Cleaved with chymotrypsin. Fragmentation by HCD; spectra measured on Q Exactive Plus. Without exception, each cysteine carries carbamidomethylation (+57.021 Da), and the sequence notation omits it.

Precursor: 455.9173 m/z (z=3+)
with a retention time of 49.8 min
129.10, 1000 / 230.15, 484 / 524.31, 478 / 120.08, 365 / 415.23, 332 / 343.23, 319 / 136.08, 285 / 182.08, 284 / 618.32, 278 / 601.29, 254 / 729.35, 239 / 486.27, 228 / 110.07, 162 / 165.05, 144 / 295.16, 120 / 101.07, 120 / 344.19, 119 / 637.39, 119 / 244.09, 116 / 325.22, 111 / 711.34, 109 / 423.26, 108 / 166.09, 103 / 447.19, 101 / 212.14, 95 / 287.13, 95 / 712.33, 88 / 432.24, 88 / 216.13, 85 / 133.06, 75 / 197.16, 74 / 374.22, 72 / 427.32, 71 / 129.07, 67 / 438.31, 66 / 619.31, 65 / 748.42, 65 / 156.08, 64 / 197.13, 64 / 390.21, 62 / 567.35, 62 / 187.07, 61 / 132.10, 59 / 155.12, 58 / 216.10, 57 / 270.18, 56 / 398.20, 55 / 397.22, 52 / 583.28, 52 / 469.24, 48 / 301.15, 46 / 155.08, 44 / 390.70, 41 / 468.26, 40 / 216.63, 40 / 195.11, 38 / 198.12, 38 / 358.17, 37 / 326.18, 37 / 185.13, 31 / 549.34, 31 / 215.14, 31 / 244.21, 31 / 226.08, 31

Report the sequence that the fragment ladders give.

The precursor's neutral mass is 1364.730 Da, given m/z 455.9173 and charge 3+.

For the y series, read from the C-terminus and start from water plus a proton (19.018):
y1 182.08: +163.06 = Y
y2 295.16: +113.08 = L/I
y3 423.26: +128.10 = K
y4 524.31: +101.05 = T
y5 637.39: +113.08 = L/I
Remaining mass between the last y ion and MH+: 728.35 = an unresolved gap

b series (read from the N-terminus; start 1.007, a proton):
b2 216.13: +215.12 = a gap (could be K + S, in either order)
b3 344.19: +128.06 = Q
b4 415.23: +71.04 = A
b5 486.27: +71.04 = A
b6 601.29: +115.02 = D
b7 729.35: +128.06 = Q

Reading, N- to C-terminus: [215.12]QAADQLTKLY (unresolved stretches are given as masses). L is written for L/I.

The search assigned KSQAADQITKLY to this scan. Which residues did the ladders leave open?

215.12 Da is KS, whose residues add up to 215.127.
Calculated mass 1364.730 Da; observed 1364.730 Da.

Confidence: 99%
Peak identities: 182.08: y(1) | 295.16: y(2) | 423.26: y(3) | 524.31: y(4) | 637.39: y(5) | 216.13: b(2) | 344.19: b(3) | 415.23: b(4) | 486.27: b(5) | 601.29: b(6) | 301.15: b(6)^2+ | 729.35: b(7) | 748.42: y(6)-NH3 | 374.22: y(6)-H2O^2+ | 198.12: b(2)-H2O | 397.22: b(4)-H2O | 398.20: b(4)-NH3 | 468.26: b(5)-H2O | 469.24: b(5)-NH3 | 583.28: b(6)-H2O | 711.34: b(7)-H2O | 712.33: b(7)-NH3 | 187.07: AD internal | 197.13: IT-H2O internal | 212.14: TK-H2O internal | 215.14: IT internal | 216.10: SQ internal | 230.15: TK internal | 244.09: DQ internal | 287.13: SQA internal | 325.22: ITK-H2O internal | 343.23: ITK internal | 358.17: SQAA internal | 101.07: imm. Q | 136.08: imm. Y